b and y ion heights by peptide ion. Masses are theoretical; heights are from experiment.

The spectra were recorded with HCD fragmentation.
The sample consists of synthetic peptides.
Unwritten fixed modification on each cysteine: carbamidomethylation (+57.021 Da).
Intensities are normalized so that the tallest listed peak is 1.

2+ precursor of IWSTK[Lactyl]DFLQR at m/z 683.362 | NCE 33
(175.119 0.09) (y1)
(300.171 0.14) (b2)
(303.178 0.05) (y2)
(387.203 0.02) (b3)
(416.262 0.05) (y3)
(439.740 0.01) (y6++)
(490.264 0.02) (y7++)
(563.330 0.16) (y4)
(626.820 0.01) (y9++)
(678.357 0.16) (y5)
(878.473 0.13) (y6)
(979.521 0.21) (y7)
(1066.553 1.00) (y8)
(1252.632 0.08) (y9)

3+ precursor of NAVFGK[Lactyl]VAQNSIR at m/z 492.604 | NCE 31
(175.119 0.72) (y1)
(186.087 0.47) (b2)
(285.156 0.65) (b3)
(288.203 0.36) (y2)
(344.690 0.03) (y6++)
(345.184 0.16) (b6++)
(375.235 0.27) (y3)
(394.719 0.07) (b7++)
(432.224 0.13) (b4)
(489.246 0.03) (b5)
(489.278 0.54) (y4)
(494.283 0.04) (y8++)
(522.793 0.03) (y9++)
(596.328 0.05) (y10++)
(617.337 0.74) (y5)
(688.374 1.00) (y6)
(689.362 0.40) (b6)
(787.442 0.56) (y7)
(788.430 0.22) (b7)
(987.558 0.04) (y8)
(1044.580 0.08) (y9)

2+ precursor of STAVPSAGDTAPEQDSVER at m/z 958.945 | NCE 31
(175.119 0.09) (y1)
(189.087 0.13) (b2)
(260.124 1.00) (b3)
(304.162 0.03) (y2)
(359.193 0.22) (b4)
(403.230 0.01) (y3)
(490.262 0.21) (y4)
(543.277 0.01) (b6)
(605.289 0.04) (y5)
(614.314 0.23) (b7)
(671.336 0.01) (b8)
(687.810 0.02) (y13++)
(733.348 0.08) (y6)
(779.853 0.47) (y15++)
(829.387 0.02) (y16++)
(862.390 0.02) (y7)
(887.411 0.01) (b10)
(958.448 0.16) (b11)
(1030.480 0.11) (y9)
(1131.528 0.19) (y10)
(1246.555 0.06) (y11)
(1303.576 0.16) (y12)
(1312.602 0.01) (b14)
(1374.613 0.05) (y13)
(1461.645 0.09) (y14)
(1558.698 0.70) (y15)
(1657.766 0.01) (y16)
(1728.803 0.01) (y17)

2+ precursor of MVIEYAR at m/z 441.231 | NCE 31
(175.119 0.12) (y1)
(231.116 0.30) (b2)
(246.156 0.03) (y2)
(269.635 0.01) (y4++)
(326.177 0.04) (y5++)
(344.200 0.01) (b3)
(375.711 0.01) (y6++)
(409.219 0.24) (y3)
(473.243 0.01) (b4)
(538.262 0.36) (y4)
(651.346 1.00) (y5)
(750.414 0.22) (y6)

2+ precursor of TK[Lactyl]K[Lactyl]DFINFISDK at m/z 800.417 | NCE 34
(147.113 0.92) (y1)
(302.171 0.87) (b2)
(349.172 0.79) (y3)
(462.256 0.57) (y4)
(609.324 0.50) (y5)
(723.367 0.69) (y6)
(983.520 0.57) (y8)
(1098.547 1.00) (y9)
(1298.663 0.69) (y10)

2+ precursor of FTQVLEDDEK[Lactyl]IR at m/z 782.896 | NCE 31
(175.119 0.43) (y1)
(249.123 0.13) (b2)
(288.203 0.13) (y2)
(377.182 0.40) (b3)
(476.250 0.19) (b4)
(488.319 0.09) (y3)
(545.275 0.01) (y8++)
(589.334 0.04) (b5)
(594.809 0.01) (y9++)
(617.362 0.23) (y4)
(639.298 0.03) (b10++)
(658.838 0.01) (y10++)
(718.377 0.02) (b6)
(732.389 0.24) (y5)
(833.404 0.01) (b7)
(847.416 0.42) (y6)
(976.458 0.59) (y7)
(1089.542 1.00) (y8)
(1188.611 0.38) (y9)
(1316.669 0.12) (y10)
(1417.717 0.01) (y11)

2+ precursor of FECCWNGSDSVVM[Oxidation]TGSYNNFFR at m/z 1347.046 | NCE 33
(175.119 0.83) (y1)
(277.118 0.48) (b2)
(322.187 0.34) (y2)
(469.256 0.30) (y3)
(697.342 0.48) (y5)
(860.405 0.21) (y6)
(947.437 0.20) (y7)
(1004.458 1.00) (y8)
(1105.506 0.92) (y9)
(1252.542 0.39) (y10)
(1351.610 0.33) (y11)
(1537.710 0.15) (y13)

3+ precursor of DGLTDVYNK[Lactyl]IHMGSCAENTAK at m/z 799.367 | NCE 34
(147.113 0.66) (y1)
(173.056 0.40) (b2)
(218.150 0.60) (y2)
(286.140 1.00) (b3)
(319.198 0.29) (y3)
(387.187 0.67) (b4)
(433.241 0.46) (y4)
(502.214 0.23) (b5)
(562.283 0.26) (y5)
(601.283 0.17) (b6)
(633.320 0.18) (y6)
(764.346 0.11) (b7)
(878.389 0.12) (b8)
(937.404 0.23) (y9)
(1089.975 0.14) (b19++)

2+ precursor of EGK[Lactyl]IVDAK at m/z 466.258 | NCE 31
(147.113 0.50) (y1)
(187.071 0.02) (b2)
(218.150 1.00) (y2)
(333.177 0.59) (y3)
(373.226 0.09) (y6++)
(387.187 0.25) (b3)
(401.737 0.03) (y7++)
(432.245 0.75) (y4)
(500.271 0.02) (b4)
(545.329 0.65) (y5)
(599.340 0.02) (b5)
(714.367 0.01) (b6)
(745.445 0.07) (y6)
(802.467 0.06) (y7)

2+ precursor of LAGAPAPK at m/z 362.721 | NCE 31
(147.113 0.20) (y1)
(185.128 0.32) (b2)
(206.631 0.03) (y4++)
(242.150 0.09) (b3)
(244.166 0.57) (y2)
(270.661 0.01) (y6++)
(306.179 0.02) (y7++)
(313.187 0.03) (b4)
(315.203 0.05) (y3)
(412.255 0.34) (y4)
(483.293 0.05) (y5)
(540.314 1.00) (y6)
(611.351 0.76) (y7)

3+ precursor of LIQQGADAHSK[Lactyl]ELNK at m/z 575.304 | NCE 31
(131.081 0.04) (y2++)
(147.113 0.53) (y1)
(227.175 0.59) (b2)
(252.145 0.03) (y4++)
(261.156 0.47) (y2)
(352.203 0.02) (y5++)
(355.234 0.10) (b3)
(374.240 0.16) (y3)
(464.248 0.08) (y7++)
(483.293 0.06) (b4)
(499.767 0.46) (y8++)
(503.282 0.24) (y4)
(557.280 1.00) (y9++)
(592.799 0.06) (y10++)
(621.310 0.73) (y11++)
(685.339 0.30) (y12++)
(703.398 0.13) (y5)
(749.368 0.21) (y13++)
(789.400 0.01) (b14++)
(790.430 0.56) (y6)
(797.415 0.01) (b8)
(805.910 0.06) (y14++)
(927.489 0.17) (y7)
(998.527 0.15) (y8)
(1113.553 0.09) (y9)
(1184.591 0.08) (y10)
(1241.612 0.17) (y11)

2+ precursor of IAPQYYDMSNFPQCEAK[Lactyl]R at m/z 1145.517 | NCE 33
(175.119 1.00) (y1)
(185.128 0.27) (b2)
(375.235 0.35) (y2)
(410.240 0.22) (b4)
(446.272 0.94) (y3)
(573.303 0.14) (b5)
(575.315 0.53) (y4)
(1555.689 0.81) (b13)